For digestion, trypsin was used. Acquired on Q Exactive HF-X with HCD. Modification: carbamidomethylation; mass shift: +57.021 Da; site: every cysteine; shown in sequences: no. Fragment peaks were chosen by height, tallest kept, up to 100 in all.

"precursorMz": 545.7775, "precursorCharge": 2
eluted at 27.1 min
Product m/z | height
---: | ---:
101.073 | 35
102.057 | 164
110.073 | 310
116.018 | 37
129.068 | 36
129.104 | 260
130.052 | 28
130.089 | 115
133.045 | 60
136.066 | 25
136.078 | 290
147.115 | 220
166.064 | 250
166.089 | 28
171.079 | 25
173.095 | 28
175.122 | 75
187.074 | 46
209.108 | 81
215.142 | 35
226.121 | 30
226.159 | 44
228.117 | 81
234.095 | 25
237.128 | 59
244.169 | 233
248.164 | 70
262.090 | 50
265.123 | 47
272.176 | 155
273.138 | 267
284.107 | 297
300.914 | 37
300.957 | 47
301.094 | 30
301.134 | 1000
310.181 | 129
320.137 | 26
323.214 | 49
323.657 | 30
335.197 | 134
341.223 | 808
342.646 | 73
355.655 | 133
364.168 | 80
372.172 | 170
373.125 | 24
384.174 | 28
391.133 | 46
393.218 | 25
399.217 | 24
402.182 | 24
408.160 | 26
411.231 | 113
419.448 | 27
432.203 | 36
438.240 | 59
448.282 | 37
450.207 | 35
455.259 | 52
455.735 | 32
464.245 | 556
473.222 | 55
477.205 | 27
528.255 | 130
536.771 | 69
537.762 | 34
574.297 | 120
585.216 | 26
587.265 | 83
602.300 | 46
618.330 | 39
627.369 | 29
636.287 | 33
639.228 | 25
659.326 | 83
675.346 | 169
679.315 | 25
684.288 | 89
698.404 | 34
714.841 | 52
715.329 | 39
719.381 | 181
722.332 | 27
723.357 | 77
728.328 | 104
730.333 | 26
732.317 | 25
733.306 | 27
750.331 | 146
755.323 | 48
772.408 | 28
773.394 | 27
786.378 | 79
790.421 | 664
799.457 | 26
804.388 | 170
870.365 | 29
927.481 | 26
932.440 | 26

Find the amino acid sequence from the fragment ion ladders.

Neutral mass 1089.540 Da (precursor m/z 545.7775, 2+).

Start at 19.018 (water plus a proton) and follow the y series from the C-terminus:
y1 147.115: +128.097 = K
y2 244.169: +97.054 = P
y3 341.223: +97.054 = P
y5 618.330: +277.107 = possibly N + Y (order not shown)
y6 719.381: +101.051 = T
y7 790.421: +71.040 = A
y8 927.481: +137.060 = H
Between the last y ion and the whole peptide (MH+): 163.07 = Y

Stepping through the b ions from the N-terminus, beginning from a proton (1.007):
b2 301.134: +300.127 = possibly H + Y, or N + W (order not shown)
b3 372.172: +71.038 = A
b4 473.222: +101.050 = T
b5 636.287: +163.065 = Y
b6 750.331: +114.044 = N
Mass difference, last b ion to MH+ minus H2O: 322.21 = an unassigned stretch

Matched to YHATYNPPK, 1089.524 Da calc.

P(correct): 99%
Assignments:
110.073	H immonium
129.104	y1-H2O
130.089	y1-NH3
136.078	Y immonium
147.115	y1
173.095	int. AT
209.108	int. HA
226.159	y2-H2O
237.128	int. TY-CO
244.169	y2
265.123	int. TY
273.138	a2
301.134	b2
323.214	y3-H2O
341.223	y3
372.172	b3
438.240	y4-NH3
450.207	int. ATYN
455.735	y8-NH3(2+)
464.245	y8(2+)
473.222	b4
536.771	parent-H2O(2+)
618.330	y5
636.287	b5
719.381	y6
722.332	a6
732.317	b6-H2O
733.306	b6-NH3
750.331	b6
772.408	y7-H2O
773.394	y7-NH3
790.421	y7
927.481	y8